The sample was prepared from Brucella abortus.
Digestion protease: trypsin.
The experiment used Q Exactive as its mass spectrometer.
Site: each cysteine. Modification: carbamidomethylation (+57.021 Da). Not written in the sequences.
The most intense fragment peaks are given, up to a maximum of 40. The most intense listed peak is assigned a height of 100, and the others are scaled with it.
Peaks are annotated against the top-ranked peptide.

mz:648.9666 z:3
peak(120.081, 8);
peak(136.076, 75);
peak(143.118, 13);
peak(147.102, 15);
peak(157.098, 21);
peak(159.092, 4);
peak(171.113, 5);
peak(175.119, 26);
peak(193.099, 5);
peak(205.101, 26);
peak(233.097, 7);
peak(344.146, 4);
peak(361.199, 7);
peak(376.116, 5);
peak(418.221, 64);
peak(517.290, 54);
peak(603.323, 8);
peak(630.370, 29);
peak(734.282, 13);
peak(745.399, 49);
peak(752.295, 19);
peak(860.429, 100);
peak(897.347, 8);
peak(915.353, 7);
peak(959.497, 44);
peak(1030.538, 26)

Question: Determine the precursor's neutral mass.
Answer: 1943.878 Da, the result of (m/z minus 1.00728) times 3.

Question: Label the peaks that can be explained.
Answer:
- y1, 175.119
- y2, 361.199
- y3, 418.221
- y4, 517.290
- y5, 630.370
- y6, 745.399
- y7, 860.429
- y8, 959.497
- y9, 1030.538
- b2, 233.097
- b7, 752.295
- b8, 915.353
- b7-H2O, 734.282
- b8-H2O, 897.347
- a2, 205.101
- int(AV-CO), 143.118
- int(VG), 157.098
- int(AV), 171.113
- int(DDL), 344.146
- int(MED), 376.116
- imm(F), 120.081
- imm(Y), 136.076
- imm(W), 159.092

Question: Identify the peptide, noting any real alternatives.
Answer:
  TMEDFAGYAVDDLVGWR (very strong)